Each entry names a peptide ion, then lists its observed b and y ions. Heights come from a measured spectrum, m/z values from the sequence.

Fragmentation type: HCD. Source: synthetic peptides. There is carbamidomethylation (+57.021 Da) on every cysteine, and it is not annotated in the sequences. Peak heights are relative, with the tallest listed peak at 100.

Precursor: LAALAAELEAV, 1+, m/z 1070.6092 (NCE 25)
118.086	0.16 y1+
185.128	1.46 b2+
189.123	0.36 y2+
256.166	10.19 b3+
318.166	1.60 y3+
369.250	8.96 b4+
431.250	1.72 y4+
440.287	23.41 b5+
511.324	27.86 b6+
560.293	2.37 y5+
631.330	5.30 y6+
640.366	100.00 b7+
702.367	2.55 y7+
753.451	50.00 b8+
815.451	1.84 y8+
882.493	59.08 b9+
886.488	1.28 y9+
953.530	31.59 b10+

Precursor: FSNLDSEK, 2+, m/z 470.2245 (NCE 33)
147.113	27.25 y1+
235.108	22.07 b2+
276.155	7.57 y2+
349.151	4.32 b3+
363.187	27.29 y3+
478.214	28.61 y4+
591.298	25.76 y5+
705.341	62.94 y6+
792.373	100.00 y7+

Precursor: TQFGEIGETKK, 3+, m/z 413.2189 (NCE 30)
147.113	20.24 y1+
188.631	1.63 y3++
230.114	41.75 b2+
275.208	11.85 y2+
281.663	12.20 y5++
338.205	10.23 y6++
376.255	25.54 y3+
377.182	5.08 b3+
402.727	1.29 y7++
431.237	13.77 y8++
434.203	6.25 b4+
504.772	21.97 y9++
562.320	100.00 y5+
563.246	7.68 b5+
675.404	34.38 y6+
804.446	11.98 y7+
861.468	34.81 y8+

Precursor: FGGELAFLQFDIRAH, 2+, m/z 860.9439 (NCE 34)
156.077	25.83 y1+
205.097	15.11 b2+
227.114	8.03 y2+
262.119	25.12 b3+
383.215	18.42 y3+
391.161	42.36 b4+
496.299	90.58 y4+
504.245	11.65 b5+
575.282	17.91 b6+
611.326	19.38 y5+
722.351	9.73 b7+
758.394	36.57 y6+
886.453	66.80 y7+
999.537	77.64 y8+
1146.605	100.00 y9+
1217.643	69.97 y10+
1330.727	20.07 y11+
1494.774	2.78 b13+

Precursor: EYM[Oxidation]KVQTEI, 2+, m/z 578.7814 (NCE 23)
132.102	100.00 y1+
261.145	37.40 y2+
293.113	16.89 b2+
362.192	85.40 y3+
432.728	11.60 y7++
440.149	10.99 b3+
448.713	6.81 b7++
490.251	56.54 y4+
513.234	55.47 b8++
514.260	26.07 y8++
568.244	8.42 b4+
589.319	6.64 y5+
667.312	14.94 b5+
717.414	44.56 y6+
795.371	36.82 b6+
864.450	68.75 y7+
896.418	25.81 b7+
1025.461	28.10 b8+

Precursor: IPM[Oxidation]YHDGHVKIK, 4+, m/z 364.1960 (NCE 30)
147.113	35.03 y1+
260.197	18.46 y2+
312.713	5.76 y5++
341.224	28.34 y6++
388.292	9.31 y3+
398.737	8.38 y7++
415.213	4.59 y10+++
447.564	100.00 y11+++
467.267	27.93 y8++
487.360	12.88 y4+
548.799	29.30 y9++
597.790	6.82 b10++
622.316	25.24 y10++
681.441	12.16 y6+
796.468	7.95 y7+

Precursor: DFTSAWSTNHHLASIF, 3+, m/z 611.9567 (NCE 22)
166.086	48.95 y1+
263.103	17.98 b2+
279.170	5.63 y2+
364.150	5.15 b3+
437.239	1.42 y4+
520.270	1.97 y9++
563.786	2.09 y10++
656.825	7.75 y11++
692.344	5.21 y12++
734.834	2.93 b13++
735.860	29.10 y13++
778.350	11.73 b14++
786.384	100.00 y14++
834.892	12.84 b15++

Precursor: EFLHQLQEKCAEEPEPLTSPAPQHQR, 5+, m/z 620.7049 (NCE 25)
175.119	1.73 y1+
220.622	0.52 y3++
277.118	1.59 b2+
278.484	0.76 y7+++
303.178	2.89 y2+
307.495	0.37 y8+++
333.178	15.91 y5++
341.177	0.35 y9+++
368.696	1.68 y6++
384.706	0.37 b6++
390.202	0.47 b3+
411.223	99.90 y11+++
417.222	26.39 y7++
440.236	4.50 y3+
448.735	0.70 b7++
454.237	0.20 y12+++
460.738	12.33 y8++
486.588	12.62 y13+++
505.242	0.70 b12+++
511.262	31.05 y9++
513.256	0.53 b8++
527.261	2.45 b4+
548.256	2.43 b13+++
567.804	10.92 y10++
568.295	7.57 y4+
577.304	0.35 b9++
580.607	1.38 b14+++
616.331	100.00 y11++
623.621	0.55 b15+++
655.320	2.00 b5+
655.972	0.35 b16+++
657.319	0.92 b10++
665.348	11.38 y5+
680.852	1.60 y12++
692.838	1.90 b11++
727.349	0.36 b18+++
735.352	0.78 y19+++
736.385	1.55 y6+
757.359	6.98 b12++
768.404	3.08 b6+
821.880	33.98 b13++
833.438	10.05 y7+
870.406	1.86 b14++
896.462	2.94 b7+
920.470	3.12 y8+
934.928	17.88 b15++
1021.517	3.86 y9+
1025.505	3.81 b8+
1039.996	0.32 b17++
1134.601	0.40 y10+
1153.600	0.82 b9+
1384.668	0.24 b11+
1513.710	0.29 b12+
1642.753	0.30 b13+

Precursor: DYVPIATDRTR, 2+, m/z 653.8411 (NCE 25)
175.119	4.49 y1+
276.167	1.69 y2+
279.098	26.25 b2+
360.193	1.70 y6++
378.166	7.18 b3+
432.268	21.62 y3+
465.262	71.53 y8++
475.219	1.72 b4+
514.796	12.23 y9++
547.295	1.71 y4+
596.328	100.00 y10++
648.342	1.96 y5+
719.379	2.77 y6+
760.388	1.16 b7+
832.464	1.08 y7+
875.415	2.18 b8+
929.516	22.61 y8+
1028.585	1.04 y9+
1031.516	0.91 b9+
1132.563	2.75 b10+

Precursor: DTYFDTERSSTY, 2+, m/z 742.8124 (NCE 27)
182.081	25.66 y1+
217.082	27.64 b2+
283.129	24.00 y2+
370.161	1.83 y3+
380.145	30.22 b3+
457.193	1.26 y4+
479.709	0.43 y8++
514.720	1.34 b8++
527.214	7.47 b4+
553.243	2.84 y9++
558.236	1.15 b9++
601.752	0.46 b10++
613.294	16.55 y5+
634.775	12.77 y10++
642.241	3.44 b5+
652.276	0.63 b11++
685.299	0.25 y11++
742.337	19.35 y6+
843.384	41.55 y7+
872.331	0.62 b7+
958.411	100.00 y8+
1028.432	8.37 b8+
1105.480	91.80 y9+
1115.464	6.09 b9+
1202.496	15.67 b10+
1268.543	21.94 y10+
1303.544	10.59 b11+

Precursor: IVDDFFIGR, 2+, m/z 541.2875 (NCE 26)
175.119	0.85 y1+
213.160	24.68 b2+
232.140	4.98 y2+
328.187	4.37 b3+
345.224	4.12 y3+
443.214	2.55 b4+
484.745	1.38 y8++
492.293	10.11 y4+
590.282	0.83 b5+
639.361	12.15 y5+
737.350	0.81 b6+
754.388	12.19 y6+
850.435	0.27 b7+
869.415	100.00 y7+
968.484	17.75 y8+

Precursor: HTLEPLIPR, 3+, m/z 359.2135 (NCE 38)
175.119	100.00 y1+
239.114	13.59 b2+
272.172	22.41 y2+
352.198	4.24 b3+
385.256	11.18 y3+
481.241	9.64 b4+
498.340	6.79 y4+
595.393	2.73 y5+

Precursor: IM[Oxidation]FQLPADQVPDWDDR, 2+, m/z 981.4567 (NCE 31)
175.119	7.15 y1+
261.127	44.04 b2+
290.146	21.90 y2+
408.195	7.45 b3+
536.254	41.38 b4+
591.252	22.14 y4+
649.338	13.79 b5+
803.332	58.01 y6+
902.400	7.56 y7+
1030.459	20.34 y8+
1145.486	6.65 y9+
1216.523	5.89 y10+
1313.576	100.00 y11+
1426.660	6.35 y12+

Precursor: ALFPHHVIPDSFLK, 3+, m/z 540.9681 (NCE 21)
147.113	2.49 y1+
185.128	56.54 b2+
260.197	0.99 y2+
332.197	14.39 b3+
353.692	21.07 y6++
401.722	16.72 b7++
407.265	0.26 y3+
410.234	2.90 y7++
429.250	0.30 b4+
458.264	35.60 b8++
459.768	0.11 y8++
494.297	5.14 y4+
506.790	0.31 b9++
528.298	6.48 y9++
564.303	1.64 b10++
566.309	0.71 b5+
596.827	35.62 y10++
607.819	0.49 b11++
609.324	0.85 y5+
645.354	86.52 y11++
681.354	0.74 b12++
703.367	2.59 b6+
706.377	36.89 y6+
718.888	100.00 y12++
737.896	0.43 b13++
775.430	5.61 y13++
802.436	5.14 b7+
819.461	3.53 y7+
915.520	3.00 b8+
918.529	1.97 y8+
1055.588	2.65 y9+
1192.647	0.20 y10+